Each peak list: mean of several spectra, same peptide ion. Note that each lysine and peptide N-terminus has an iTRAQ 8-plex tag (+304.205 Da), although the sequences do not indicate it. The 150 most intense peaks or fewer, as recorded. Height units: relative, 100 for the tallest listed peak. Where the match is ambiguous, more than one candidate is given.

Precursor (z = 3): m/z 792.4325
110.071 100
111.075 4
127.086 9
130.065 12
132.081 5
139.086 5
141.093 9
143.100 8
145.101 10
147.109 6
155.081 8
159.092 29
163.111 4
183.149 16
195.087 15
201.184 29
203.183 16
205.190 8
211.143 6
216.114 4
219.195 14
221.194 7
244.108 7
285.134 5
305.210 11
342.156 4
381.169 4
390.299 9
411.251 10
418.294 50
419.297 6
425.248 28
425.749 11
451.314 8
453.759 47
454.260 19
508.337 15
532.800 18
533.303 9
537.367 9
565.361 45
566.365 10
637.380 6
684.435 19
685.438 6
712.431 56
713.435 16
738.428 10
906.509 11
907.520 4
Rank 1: IFFHGWFMGPLTEGK
Estimated confidence: confident, 99%
Formula: C101[13C]14H167N25[15N]2O25S
Bond coverage: 9 of 14
Protein match: Myrosinase 1 (TGG1, P37702)
Protein positions: 298-312
Organism: Arabidopsis thaliana
Order not fixed by the main ion series: W6-L11
Peak labels: 110.071 [H immonium], 111.075 [H immonium 13C], 127.086 [GP-CO internal], 155.081 [GP internal], 159.092 [W immonium], 183.149 [PL-CO internal], 195.087 [HG internal], 211.143 [PL internal], 216.114 [GW-CO internal], 244.108 [GW internal], 285.134 [FH internal], 305.210 [intact tag], 342.156 [FHG internal], 381.169 [HGW internal], 390.299 [a1], 418.294 [b1], 419.297 [b1 13C], 425.248 [b4^2+], 425.749 [b4^2+ 13C], 451.314 [y1], 453.759 [b5^2+], 454.260 [b5^2+ 13C], 508.337 [y2], 537.367 [a2], 565.361 [b2], 566.365 [b2 13C], 637.380 [y3], 684.435 [a3], 685.438 [a3 13C], 712.431 [b3], 713.435 [b3 13C], 738.428 [y4], 906.509 [b5], 907.520 [b5 13C]

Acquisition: The sample was taken from Arabidopsis thaliana. Which fragmentation method? HCD.